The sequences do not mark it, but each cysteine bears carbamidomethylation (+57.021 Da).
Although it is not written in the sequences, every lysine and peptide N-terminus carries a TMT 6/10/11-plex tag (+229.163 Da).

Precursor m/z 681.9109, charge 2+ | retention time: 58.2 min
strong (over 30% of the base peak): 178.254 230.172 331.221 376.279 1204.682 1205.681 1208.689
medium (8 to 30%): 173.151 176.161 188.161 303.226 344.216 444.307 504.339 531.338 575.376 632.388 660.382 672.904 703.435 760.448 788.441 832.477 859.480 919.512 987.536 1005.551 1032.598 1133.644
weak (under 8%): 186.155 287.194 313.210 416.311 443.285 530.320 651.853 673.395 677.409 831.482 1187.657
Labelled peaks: {"tag ion": 230.172, "b1": 331.221, "y1": 376.279, "b5": 788.441, "b4": 660.382, "y6": 919.512, "y3": 575.376, "y2": 504.339, "b6": 859.480, "y4": 703.435, "y7": 1032.598, "b2": 444.307, "b3": 531.338, "b7": 987.536, "a4": 632.388, "a1": 303.226, "precursor-18^2": 672.904, "y5": 832.477, "a5": 760.448, "precursor-17^2": 673.395, "a6": 831.482, "a2": 416.311}
Suggested sequence: TLSEQAQK - 0.99
Modified residues: only the fixed ones; Formula: C53[13C]8H105N13[15N]2O19; Monoisotopic mass: 1361.7920 Da; Explained intensity: 63%; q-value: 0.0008; From protein: Xylose isomerase domain protein TIM barrel (Dhaf_4027, B8FT21); Taxon: Desulfitobacterium hafniense; Precursor neutral mass: 1361.807 Da

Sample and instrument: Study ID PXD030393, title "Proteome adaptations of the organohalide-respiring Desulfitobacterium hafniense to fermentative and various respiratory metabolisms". The sample was sourced from Desulfitobacterium hafniense DCB-2. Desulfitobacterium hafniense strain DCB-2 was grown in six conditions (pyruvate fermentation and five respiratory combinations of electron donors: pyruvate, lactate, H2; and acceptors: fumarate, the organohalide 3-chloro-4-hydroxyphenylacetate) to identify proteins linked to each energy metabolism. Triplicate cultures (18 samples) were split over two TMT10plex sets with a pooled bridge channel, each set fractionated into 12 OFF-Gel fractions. Experimental condition: strain: DCB-2; material: cells; extract: OFF-Gel peptide fraction; fraction: 06. The enzyme used for digestion was trypsin. Which instrument and fragmentation? Orbitrap Fusion Lumos and HCD.